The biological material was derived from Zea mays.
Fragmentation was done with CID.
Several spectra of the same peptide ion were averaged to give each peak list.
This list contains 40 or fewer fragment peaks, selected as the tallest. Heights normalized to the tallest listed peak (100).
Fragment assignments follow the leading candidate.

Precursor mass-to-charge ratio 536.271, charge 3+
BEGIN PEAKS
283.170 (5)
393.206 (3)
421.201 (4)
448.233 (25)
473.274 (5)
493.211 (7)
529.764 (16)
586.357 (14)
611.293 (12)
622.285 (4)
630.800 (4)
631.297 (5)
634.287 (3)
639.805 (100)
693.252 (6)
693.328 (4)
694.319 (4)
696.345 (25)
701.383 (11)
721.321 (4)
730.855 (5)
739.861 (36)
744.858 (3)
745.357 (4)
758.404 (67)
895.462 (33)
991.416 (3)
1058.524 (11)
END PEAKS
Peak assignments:
  473.274 y4
  586.357 y5 +L
  701.383 y6 +D
  758.404 y7 +G
  895.462 y8 +H
  448.233 y8++
  1058.524 y9 +Y
  529.764 y9++
  611.293 y10++ +Y
  639.805 y11++ +G
  696.345 y12++ +I
  739.861 y13++ +S
  630.800 y11-H2O++
  631.297 y11-NH3++
  730.855 y13-H2O++
  421.201 internal-SIGY
Sequence: GASIGYYHGDLNALR [0.99]
Molecular formula: C71H107N21O22; Intensity explained: 88%; Bonds covered: 10 of 14; Order not shown by the fragments: G1-A2, N12-R15